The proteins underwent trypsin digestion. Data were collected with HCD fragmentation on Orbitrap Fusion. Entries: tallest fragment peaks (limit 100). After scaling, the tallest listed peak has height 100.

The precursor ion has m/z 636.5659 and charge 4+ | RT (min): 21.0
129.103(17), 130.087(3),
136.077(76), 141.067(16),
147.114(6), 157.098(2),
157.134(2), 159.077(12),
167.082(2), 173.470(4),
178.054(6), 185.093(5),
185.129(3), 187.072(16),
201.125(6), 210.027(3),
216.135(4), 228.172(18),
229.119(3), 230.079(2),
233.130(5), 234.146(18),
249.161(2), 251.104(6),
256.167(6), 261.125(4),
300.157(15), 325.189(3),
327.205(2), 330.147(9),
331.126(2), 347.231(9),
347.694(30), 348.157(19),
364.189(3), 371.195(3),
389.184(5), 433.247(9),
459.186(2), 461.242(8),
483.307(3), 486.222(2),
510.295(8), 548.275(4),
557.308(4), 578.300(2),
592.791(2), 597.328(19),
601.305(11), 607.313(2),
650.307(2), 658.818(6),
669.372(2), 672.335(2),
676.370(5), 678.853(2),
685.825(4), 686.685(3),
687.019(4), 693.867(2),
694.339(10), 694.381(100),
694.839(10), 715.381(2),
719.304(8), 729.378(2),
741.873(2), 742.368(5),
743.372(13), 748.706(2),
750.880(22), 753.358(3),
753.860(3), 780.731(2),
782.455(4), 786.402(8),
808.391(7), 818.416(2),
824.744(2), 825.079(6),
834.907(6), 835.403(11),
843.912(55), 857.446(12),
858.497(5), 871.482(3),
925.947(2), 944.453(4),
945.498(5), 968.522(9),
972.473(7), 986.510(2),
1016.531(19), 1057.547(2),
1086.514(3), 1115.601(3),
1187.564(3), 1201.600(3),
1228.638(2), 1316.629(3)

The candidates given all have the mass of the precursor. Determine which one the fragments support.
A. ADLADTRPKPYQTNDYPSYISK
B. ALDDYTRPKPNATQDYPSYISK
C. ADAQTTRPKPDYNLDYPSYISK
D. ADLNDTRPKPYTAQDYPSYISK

A; ADLADTRPKPYQTNDYPSYISK. A count of matched b and y ions gives 25 for A, 17 for B, 13 for C and 16 for D.

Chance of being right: 99%
Assignments: y6 = 694.381; imm. Y = 136.077; b15++ = 843.912; y6++ = 347.694; y5 = 597.328; internal-YPS = 348.157; y2 = 234.146; y1-H2O = 129.103; b2 = 187.072; b3 = 300.157; b7 = 743.372; y7 = 857.446; a2 = 159.077; b15-NH3++ = 835.403; internal-YPS-H2O = 330.147; y3 = 347.231; b9 = 968.522; b14++ = 786.402; internal-PSYI = 461.242; y4 = 510.295; internal-PYQTND = 719.304; y8 = 972.473; internal-IS = 201.125; internal-SY = 251.104; y1 = 147.114; y21+++ isotope = 825.079; b15-H2O++ = 834.907; internal-PS = 185.093; internal-PYQ = 389.184; y6-H2O = 676.370; internal-PY-CO = 233.130; y17+++ isotope = 687.019; internal-PSYIS = 548.275; y2-H2O = 216.135; internal-PY = 261.125; y10 = 1187.564; y9 = 1086.514; internal-TRPK = 483.307; y17+++ = 686.685; internal-SYI = 364.189; internal-LA = 185.129; b4 = 371.195; y1-NH3 = 130.087; internal-DL = 229.119; internal-LA-CO = 157.134; internal-ND = 230.079; y19+++ = 748.706; internal-PS-H2O = 167.082; internal-TND = 331.126; internal-QTND = 459.186; a7 = 715.381; b13++ = 729.378; b5 = 486.222; y21+++ = 824.744; b12++ = 678.853; b11 = 1228.638; internal-PS-CO = 157.098